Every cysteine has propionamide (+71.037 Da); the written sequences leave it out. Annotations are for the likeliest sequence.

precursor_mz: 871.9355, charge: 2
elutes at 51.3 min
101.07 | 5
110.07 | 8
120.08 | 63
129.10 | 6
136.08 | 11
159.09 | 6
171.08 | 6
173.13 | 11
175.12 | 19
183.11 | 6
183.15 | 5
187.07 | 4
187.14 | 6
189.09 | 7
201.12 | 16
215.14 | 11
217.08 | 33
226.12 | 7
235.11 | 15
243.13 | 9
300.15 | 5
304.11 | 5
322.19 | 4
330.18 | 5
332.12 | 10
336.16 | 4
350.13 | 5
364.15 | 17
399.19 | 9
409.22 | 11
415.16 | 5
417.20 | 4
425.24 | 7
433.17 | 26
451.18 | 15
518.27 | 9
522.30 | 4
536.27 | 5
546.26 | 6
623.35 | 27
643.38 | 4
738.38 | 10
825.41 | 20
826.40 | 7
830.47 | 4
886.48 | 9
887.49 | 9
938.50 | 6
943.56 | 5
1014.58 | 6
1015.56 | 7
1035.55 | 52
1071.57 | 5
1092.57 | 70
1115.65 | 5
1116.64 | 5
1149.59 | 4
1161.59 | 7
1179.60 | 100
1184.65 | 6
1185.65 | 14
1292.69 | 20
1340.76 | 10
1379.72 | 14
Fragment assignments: y1 175.12, y2 322.19, y3 409.22, y4 522.30, y5 623.35, y6 738.38, y7 825.41, y8 938.50, y9 1035.55, y10 1092.57, y11 1179.60, y12 1292.69, y13 1379.72, b2 217.08, b3 364.15, b4 451.18, y11-H2O 1161.59, b4-H2O 433.17, b5-H2O 546.26, a2 189.09, a3 336.16, internal-SL-CO 173.13, internal-SL-H2O 183.11, internal-TL-CO 187.14, internal-SL 201.12, internal-TL 215.14, internal-FS 235.11, internal-SDT 304.11, internal-DFS-H2O 332.12, internal-DFS 350.13, internal-LSDT 417.20, imm F 120.08
Peptide call: TDFSLSGPLSDTLSFR
Certainty: firm, 99%
PTMs: none; Elemental formula: C77H119N19O27; Theoretical neutral mass: 1741.8523 Da; Precursor mass error: +2.4 ppm; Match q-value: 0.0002; Residues the ladder does not order: T1-D2

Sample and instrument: Proteolysis was carried out with trypsin. The instrument was Q Exactive.